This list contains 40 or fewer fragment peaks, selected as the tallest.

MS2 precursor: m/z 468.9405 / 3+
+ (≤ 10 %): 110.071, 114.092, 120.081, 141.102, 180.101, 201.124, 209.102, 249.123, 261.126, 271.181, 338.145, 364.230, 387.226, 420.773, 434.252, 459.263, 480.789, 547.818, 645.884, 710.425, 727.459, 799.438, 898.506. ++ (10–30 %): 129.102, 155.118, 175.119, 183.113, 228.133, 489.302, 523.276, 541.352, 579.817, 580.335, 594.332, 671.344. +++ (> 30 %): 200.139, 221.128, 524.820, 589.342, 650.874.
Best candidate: NIEAHLSVPLRR
Probability: 99%
Alternatives: none
Chemical formula: C61H105N21O17 | Theoretical neutral mass: 1403.7997 Da | Intensity explained: 62% | Protein: Apolipophorins (100120378, A0A7M7G5E8) | Organism: Nasonia vitripennis | Order taken from the database: S7-V8, P9-R11
Labelled peaks:
110.071	immonium H
175.119	y1
183.113	int. LS-H2O
200.139	a2
201.124	int. LS
209.102	int. AH
228.133	b2
271.181	y4^2+
338.145	int. EAH
364.230	y6^2+
420.773	y7^2+
480.789	y8-NH3^2+
489.302	y8^2+
524.820	y9^2+
541.352	y4
580.335	y10-H2O^2+
589.342	y10^2+
645.884	y11^2+
710.425	y6-NH3
727.459	y6
Another precursor seems to contribute: TFIM(ox)VKPDGVQR (3+, m/z 469.59): b2 249.123, y4 459.263, y6 671.344, y7 799.438, y8 898.506

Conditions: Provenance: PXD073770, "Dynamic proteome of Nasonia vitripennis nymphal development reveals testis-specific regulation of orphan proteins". This sample is of Nasonia vitripennis origin. Cleavage enzyme: trypsin. The experiment used Q Exactive HF as its mass spectrometer.